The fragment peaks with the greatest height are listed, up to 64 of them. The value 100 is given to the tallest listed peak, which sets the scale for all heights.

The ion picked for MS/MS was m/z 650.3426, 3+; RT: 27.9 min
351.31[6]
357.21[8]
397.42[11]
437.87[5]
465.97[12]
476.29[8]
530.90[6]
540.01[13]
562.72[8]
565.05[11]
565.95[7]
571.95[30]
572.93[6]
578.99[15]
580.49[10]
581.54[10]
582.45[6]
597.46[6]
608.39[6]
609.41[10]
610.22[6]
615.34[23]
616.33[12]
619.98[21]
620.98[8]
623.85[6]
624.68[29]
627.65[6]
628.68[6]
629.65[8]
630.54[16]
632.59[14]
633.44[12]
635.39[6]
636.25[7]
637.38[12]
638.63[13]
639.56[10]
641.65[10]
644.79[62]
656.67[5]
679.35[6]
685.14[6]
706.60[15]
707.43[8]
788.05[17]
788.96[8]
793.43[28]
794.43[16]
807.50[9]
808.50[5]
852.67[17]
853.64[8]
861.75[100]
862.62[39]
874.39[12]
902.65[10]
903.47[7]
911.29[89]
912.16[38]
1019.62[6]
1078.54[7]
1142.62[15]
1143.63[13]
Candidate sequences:
#1 KVFYVGLPDHPDYALSK, probability 0.99
Modifications: none
Mass error: -1.8 ppm
Matched intensity: 53%
Bond coverage: 11 of 16
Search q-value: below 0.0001
Order not shown by the fragments: P8-D9, Y13-K17
Ion assignments: 861.75 [y15^2]; 911.29 [y16^2]; 644.79 [prec-18^3]; 571.95 [y10^2]; 793.43 [y7]; 788.05 [y14^2]; 852.67 [y15-18^2]; 794.43 [y7 iso1]; 1142.62 [y10]; 578.99 [b10^2]; 706.60 [y13^2]; 1143.63 [y10 iso1]; 637.38 [b5]; 465.97 [y8^2]; 397.42 [y7^2]; 609.41 [a5]; 807.50 [b7]; 357.21 [b3-18]; 679.35 [y6-17]; 628.68 [y11^2]; 1019.62 [b9]; 685.14 [b12^2]; 627.65 [b11^2]; 808.50 [b7 iso1]

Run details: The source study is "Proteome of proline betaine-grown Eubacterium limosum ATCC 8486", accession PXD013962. Organism: Eubacterium limosum. Conditions of this sample: strain: ATCC 8486; material: cells; medium: defined medium with 50 mM proline betaine; treatment: growth substrate proline betaine. Peptides were generated by digestion with trypsin. Spectra from Orbitrap Fusion. The fragment scans are low resolution (about ±0.5 m/z).